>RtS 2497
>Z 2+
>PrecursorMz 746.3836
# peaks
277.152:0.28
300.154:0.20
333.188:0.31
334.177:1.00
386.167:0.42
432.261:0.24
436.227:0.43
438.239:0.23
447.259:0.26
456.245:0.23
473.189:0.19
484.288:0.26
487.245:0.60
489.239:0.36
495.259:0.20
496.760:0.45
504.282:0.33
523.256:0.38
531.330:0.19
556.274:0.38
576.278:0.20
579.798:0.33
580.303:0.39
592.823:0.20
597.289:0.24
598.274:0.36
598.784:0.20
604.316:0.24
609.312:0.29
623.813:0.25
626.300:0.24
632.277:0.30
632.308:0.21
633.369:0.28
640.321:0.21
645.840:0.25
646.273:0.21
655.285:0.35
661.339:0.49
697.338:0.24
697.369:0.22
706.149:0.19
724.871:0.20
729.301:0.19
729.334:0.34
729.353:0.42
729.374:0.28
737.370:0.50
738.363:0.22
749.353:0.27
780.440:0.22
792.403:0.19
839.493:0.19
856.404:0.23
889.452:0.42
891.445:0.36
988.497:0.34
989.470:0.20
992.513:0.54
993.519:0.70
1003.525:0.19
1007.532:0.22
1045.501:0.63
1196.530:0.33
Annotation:
334.177,b3+
1045.501,y10+
737.370,parent-H2O++
661.339,y12++
580.303,y11++ M+1
523.256,y10++
891.445,y8+
988.497,y9+
579.798,y11++
504.282,b5+
333.188,y3+
447.259,b4+
432.261,y4+
531.330,y5+
Peptide: AVYIGPDNMVVTGR
Est. probability: 99%
Mods: none
Formula: C65H106N18O20S
Mass error: -1.7 ppm
Explained intensity: 29%
Bonds covered: 8 of 13

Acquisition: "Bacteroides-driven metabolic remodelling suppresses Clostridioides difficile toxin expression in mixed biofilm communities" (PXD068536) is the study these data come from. Material from Phocaeicola dorei CL02T00C15 was analysed. The digesting enzyme was trypsin. The spectra were recorded on timsTOF Pro.